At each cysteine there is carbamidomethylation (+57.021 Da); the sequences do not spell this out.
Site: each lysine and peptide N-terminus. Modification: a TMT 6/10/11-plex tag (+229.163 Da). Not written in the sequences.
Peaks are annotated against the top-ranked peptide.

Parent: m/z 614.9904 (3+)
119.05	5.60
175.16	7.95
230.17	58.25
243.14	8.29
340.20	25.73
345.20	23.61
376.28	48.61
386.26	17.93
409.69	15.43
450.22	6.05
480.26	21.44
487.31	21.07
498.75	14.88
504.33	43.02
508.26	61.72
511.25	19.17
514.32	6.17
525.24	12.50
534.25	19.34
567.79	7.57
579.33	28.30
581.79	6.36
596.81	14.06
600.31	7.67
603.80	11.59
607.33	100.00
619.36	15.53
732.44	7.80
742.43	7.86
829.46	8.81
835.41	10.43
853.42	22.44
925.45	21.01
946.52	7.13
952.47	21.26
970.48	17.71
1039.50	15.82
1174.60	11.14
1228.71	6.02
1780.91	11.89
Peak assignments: no assignments
Interpretation: unassigned
Measured neutral mass: 1841.949 Da

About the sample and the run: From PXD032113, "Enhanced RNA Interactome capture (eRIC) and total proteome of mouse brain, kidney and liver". Derived from Mus musculus. Conditions of this sample: strain: C57BL/6J; genotype: wild type. The protease here was trypsin. Run on Orbitrap Fusion Lumos.